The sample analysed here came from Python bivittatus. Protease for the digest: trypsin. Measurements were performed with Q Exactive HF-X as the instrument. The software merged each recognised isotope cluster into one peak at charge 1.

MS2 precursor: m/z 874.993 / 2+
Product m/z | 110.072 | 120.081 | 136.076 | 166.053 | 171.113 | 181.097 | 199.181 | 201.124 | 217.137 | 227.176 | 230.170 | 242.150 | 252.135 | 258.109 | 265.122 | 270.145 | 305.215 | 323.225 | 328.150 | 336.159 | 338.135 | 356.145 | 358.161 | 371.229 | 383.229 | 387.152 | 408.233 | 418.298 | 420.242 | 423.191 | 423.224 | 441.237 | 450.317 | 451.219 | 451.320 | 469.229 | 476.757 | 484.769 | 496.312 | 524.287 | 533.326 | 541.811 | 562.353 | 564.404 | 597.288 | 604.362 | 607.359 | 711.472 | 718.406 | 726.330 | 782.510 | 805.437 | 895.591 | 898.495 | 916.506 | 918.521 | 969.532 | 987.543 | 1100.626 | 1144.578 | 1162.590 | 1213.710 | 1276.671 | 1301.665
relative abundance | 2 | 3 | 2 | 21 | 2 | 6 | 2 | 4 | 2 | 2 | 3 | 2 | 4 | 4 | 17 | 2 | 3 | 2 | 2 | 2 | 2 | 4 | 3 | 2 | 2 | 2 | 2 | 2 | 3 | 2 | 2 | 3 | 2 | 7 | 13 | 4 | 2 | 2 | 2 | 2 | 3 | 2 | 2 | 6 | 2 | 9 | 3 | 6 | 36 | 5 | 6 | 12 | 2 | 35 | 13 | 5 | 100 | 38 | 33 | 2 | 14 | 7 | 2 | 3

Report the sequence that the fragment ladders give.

The precursor's neutral mass is 1747.971 Da, given m/z 874.993 and charge 2+.

y series | from C-terminus | start H2O + H+ (19.018):
y1 166.053: +147.035 = M(+15.99)
y2 265.122: +99.069 = V
y3 336.159: +71.037 = A
y4 423.191: +87.032 = S
Taking the last y ion from MH+ leaves 1325.79 = a stretch of undetermined residues

From the N-terminus, the b series, with one proton (1.007) as its origin:
b1 420.242: +419.235 = D with the terminal +304.21
b2 533.326: +113.084 = L/I
b3 604.362: +71.036 = A
b4 718.406: +114.044 = N
b6 916.506: +198.100 = a gap, perhaps P + T
b7 987.543: +71.037 = A
b8 1100.626: +113.083 = L/I
b9 1213.710: +113.084 = L/I

Between the cleavages of b 1213.710 and y 423.191, by the precursor mass: 113.09 = L/I

Putting the steps together: [+304.2071]-DLAN<gap 198.100>ALLLSAVM[+15.9949]. This is not a full sequence. I and L are not distinguished.

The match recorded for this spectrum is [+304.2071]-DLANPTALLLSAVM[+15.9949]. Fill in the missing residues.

The gap of 198.100 is PT, calculated 198.100.
The peptide's calculated mass is 1747.971 Da.

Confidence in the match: near certain
Annotation:
mz,ion
166.053,y1
171.113,internal AV
199.181,internal LL-CO
201.124,y2-CH4SO
227.176,internal LL
252.135,internal PTA-H2O
265.122,y2
270.145,internal PTA
305.215,whole tag
336.159,y3
371.229,internal LSAV
383.229,internal PTAL
420.242,b1
423.191,y4
496.312,internal PTALL
533.326,b2
604.362,b3
718.406,b4
898.495,b6-H2O
916.506,b6
969.532,b7-H2O
987.543,b7
1100.626,b8
1213.710,b9